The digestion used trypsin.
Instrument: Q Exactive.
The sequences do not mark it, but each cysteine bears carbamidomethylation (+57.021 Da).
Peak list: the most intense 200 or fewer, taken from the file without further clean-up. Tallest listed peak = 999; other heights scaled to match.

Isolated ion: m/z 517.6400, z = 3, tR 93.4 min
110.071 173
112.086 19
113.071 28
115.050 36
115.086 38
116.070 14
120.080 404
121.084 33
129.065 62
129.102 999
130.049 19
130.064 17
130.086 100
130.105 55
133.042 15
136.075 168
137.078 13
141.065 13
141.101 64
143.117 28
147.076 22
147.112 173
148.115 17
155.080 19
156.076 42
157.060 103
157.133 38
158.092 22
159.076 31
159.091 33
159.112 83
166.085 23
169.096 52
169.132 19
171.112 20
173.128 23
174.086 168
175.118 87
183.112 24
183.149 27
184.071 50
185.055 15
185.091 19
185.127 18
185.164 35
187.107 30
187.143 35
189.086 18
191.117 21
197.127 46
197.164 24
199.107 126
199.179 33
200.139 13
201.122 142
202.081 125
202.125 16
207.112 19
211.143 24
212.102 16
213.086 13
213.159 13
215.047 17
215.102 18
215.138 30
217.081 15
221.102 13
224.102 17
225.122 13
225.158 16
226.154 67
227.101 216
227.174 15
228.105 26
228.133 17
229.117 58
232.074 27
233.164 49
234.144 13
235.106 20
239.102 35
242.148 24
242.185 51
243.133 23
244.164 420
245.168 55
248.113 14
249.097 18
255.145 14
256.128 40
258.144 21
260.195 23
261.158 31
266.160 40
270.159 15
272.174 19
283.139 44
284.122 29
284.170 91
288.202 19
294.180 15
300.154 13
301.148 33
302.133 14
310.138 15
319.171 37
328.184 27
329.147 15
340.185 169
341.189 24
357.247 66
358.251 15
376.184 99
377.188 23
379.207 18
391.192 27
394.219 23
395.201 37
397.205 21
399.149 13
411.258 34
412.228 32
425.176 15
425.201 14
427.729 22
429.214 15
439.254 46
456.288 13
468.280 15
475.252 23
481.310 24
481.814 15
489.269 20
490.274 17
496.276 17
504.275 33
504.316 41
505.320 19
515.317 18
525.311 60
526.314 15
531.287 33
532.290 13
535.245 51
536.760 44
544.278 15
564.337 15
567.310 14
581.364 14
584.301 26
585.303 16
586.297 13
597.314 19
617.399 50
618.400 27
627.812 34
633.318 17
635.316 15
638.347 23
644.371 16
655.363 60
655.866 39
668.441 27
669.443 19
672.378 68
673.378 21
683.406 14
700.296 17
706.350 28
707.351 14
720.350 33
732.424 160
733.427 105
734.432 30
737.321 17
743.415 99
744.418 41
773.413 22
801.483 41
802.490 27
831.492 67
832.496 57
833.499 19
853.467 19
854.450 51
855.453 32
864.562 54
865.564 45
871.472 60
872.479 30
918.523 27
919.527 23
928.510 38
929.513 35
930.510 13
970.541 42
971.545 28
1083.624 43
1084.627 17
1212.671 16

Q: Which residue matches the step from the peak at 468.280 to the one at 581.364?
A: With a residue mass of 113.084, leucine or isoleucine (L/I) matches the gap of 113.084.

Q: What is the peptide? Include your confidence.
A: LKPELVQAFIQHK
Match confidence: confident

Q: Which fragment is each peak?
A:
imm. H	110.071
imm. F	120.080
imm. F M+1	121.084
y1-18	129.102
y1-17	130.086
y1	147.112
y1 M+1	148.115
b2-17	225.158
b2	242.185
y2-18	266.160
y2	284.170
int(PEL)	340.185
int(PEL) M+1	341.189
int(IQH)	379.207
y3-18	394.219
y3-17	395.201
y3	412.228
y7-17^2	427.729
int(PELV)	439.254
b4	468.280
y4	525.311
y4 M+1	526.314
b5-17	564.337
int(PELVQ)	567.310
b5	581.364
int(PELVQA)	638.347
y11^2	655.363
y11^2 M+1	655.866
y5	672.378
y5 M+1	673.378
y6	743.415
y6 M+1	744.418
y7-17	854.450
y7-17 M+1	855.453
y7	871.472
y7 M+1	872.479
y8	970.541
y8 M+1	971.545
y9	1083.624
y9 M+1	1084.627
y10	1212.671
Looks chimeric with: NSVDLFLPK (2+), giving b2 202.081, y2 244.164, b3 301.148, y3 357.247, y4 504.316, y5 617.399, y6 732.424, y7 831.492, y8 918.523